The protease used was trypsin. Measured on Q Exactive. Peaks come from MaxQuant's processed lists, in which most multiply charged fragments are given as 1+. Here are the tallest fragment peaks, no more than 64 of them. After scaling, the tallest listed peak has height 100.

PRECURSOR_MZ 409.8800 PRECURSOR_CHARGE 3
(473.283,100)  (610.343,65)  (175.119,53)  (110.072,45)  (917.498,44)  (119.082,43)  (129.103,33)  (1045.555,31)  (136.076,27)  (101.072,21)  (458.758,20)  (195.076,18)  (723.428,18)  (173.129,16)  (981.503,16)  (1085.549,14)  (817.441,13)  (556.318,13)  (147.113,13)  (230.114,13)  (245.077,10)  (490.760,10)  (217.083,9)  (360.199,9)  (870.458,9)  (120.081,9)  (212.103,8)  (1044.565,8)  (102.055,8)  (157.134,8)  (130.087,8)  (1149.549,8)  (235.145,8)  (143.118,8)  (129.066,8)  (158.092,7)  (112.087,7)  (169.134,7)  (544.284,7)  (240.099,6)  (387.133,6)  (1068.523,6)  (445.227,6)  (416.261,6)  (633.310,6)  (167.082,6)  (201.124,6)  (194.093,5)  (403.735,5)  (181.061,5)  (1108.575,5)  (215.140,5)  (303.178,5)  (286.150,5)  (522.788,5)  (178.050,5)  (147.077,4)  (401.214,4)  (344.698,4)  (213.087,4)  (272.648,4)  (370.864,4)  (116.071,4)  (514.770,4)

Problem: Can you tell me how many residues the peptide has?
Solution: Residues: 10.

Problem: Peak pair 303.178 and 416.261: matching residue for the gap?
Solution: The interval measures 113.083 and matches leucine or isoleucine (L/I), residue mass 113.084.

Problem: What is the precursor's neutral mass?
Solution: Computed: 1226.618 Da. Method: (m/z − 1.00728) × 3.

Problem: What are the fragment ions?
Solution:
y1 +R 175.119
y2 +Q 303.178
y3 +L 416.261
y4 +G 473.283
y5 +H 610.343
y6 +L 723.428
y7 +M[Oxidation] 870.458
b2 +TQ 230.114
y1-NH3 158.092
y2-NH3 286.150
y8-NH3 981.503
b2-H2O 212.103
b2-NH3 213.087
imm Q 101.072
imm H 110.072
imm R-NH3 112.087

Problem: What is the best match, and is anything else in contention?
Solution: TQQM[Oxidation]LHGLQR
Chance of being right: 0.99

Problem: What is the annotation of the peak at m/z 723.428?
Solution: m/z 723.428 is due to y6, that is, the last 6 residues (LHGLQR), charge 1+.